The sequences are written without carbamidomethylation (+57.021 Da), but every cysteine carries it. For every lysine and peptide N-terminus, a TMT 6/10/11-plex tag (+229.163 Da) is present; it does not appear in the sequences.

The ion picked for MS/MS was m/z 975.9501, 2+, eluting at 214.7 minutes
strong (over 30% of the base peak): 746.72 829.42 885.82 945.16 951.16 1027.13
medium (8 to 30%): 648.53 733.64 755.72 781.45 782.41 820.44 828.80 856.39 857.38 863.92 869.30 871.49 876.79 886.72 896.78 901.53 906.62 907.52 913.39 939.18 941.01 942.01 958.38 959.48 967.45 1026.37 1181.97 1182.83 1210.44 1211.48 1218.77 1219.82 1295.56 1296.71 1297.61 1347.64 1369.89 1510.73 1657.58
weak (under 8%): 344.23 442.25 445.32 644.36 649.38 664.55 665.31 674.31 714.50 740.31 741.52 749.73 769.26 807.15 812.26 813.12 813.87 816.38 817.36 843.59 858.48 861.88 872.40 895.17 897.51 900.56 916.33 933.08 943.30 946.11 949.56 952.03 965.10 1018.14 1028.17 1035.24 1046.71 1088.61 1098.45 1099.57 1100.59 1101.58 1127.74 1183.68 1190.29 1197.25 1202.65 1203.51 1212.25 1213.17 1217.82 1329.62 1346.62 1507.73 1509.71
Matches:
* NTPPTMDTDGSYFLY, 90%
Modified residues: only the fixed ones
Elemental formula: C85[13C]4H128N17[15N]O29S
Calculated monoisotopic mass: 1949.8920 Da
Error: -3.2 ppm
Bond coverage: 7 of 14
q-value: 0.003
Peptide ends: one end was not made by the enzyme
Assigned peaks: 344.23 b1 | 442.25 y3 | 445.32 b2 | 674.31 y5-H2O | 740.31 b5 | 843.59 a6 | 871.49 b6 | 872.40 b6 isotope | 1202.65 b9 | 1203.51 b9 isotope | 1211.48 y10 | 1329.62 b11-NH3 | 1346.62 b11 | 1509.71 b12

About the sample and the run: The specimen is from Rattus norvegicus. The peptides result from digestion with trypsin. Mass spectrometer: Orbitrap Fusion Lumos. Fragmentation method: CID. MS2 resolution: low (0.5 m/z tolerance).